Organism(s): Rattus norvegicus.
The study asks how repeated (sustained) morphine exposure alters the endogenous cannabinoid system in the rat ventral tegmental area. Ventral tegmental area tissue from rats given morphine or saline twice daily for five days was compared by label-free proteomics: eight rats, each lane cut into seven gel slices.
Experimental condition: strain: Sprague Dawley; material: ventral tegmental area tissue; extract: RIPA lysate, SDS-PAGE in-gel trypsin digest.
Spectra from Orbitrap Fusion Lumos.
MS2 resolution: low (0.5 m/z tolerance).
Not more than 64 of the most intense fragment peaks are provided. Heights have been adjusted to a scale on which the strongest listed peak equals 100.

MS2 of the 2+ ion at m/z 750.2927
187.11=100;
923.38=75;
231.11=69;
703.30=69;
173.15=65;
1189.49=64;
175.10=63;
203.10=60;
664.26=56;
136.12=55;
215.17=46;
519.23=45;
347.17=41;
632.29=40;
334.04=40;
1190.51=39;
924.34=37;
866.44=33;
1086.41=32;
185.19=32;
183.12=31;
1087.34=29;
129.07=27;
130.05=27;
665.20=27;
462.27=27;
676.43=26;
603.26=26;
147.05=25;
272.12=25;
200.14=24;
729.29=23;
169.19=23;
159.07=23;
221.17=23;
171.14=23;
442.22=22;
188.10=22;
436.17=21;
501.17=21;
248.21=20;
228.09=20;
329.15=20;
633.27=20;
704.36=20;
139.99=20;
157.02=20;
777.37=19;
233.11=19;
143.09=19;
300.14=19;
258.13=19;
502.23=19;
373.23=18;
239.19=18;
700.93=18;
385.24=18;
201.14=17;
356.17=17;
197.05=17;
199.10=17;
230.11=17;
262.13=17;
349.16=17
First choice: T[Phospho]ECYGYALGDATR 60% / TECY[Phospho]GYALGDATR 40%
The fragments leave the site open.
Source protein: Serine/threonine-protein phosphatase 5 (Ppp5c, P53042)
Protein's organism: Rattus norvegicus
Observed mass: 1498.571 Da
Peak assignments for the first candidate: 136.12 imm(Y), 157.02 y1-H2O, 175.10 y1, 258.13 y2-H2O, 329.15 y3-H2O, 347.17 y3, 462.27 y4, 501.17 y5-H2O, 519.23 y5, 632.29 y6, 633.27 y6 isotope, 703.30 y7, 704.36 y7 isotope, 866.44 y8, 923.38 y9, 924.34 y9 isotope, 1086.41 y10, 1189.49 y11, 1190.51 y11 isotope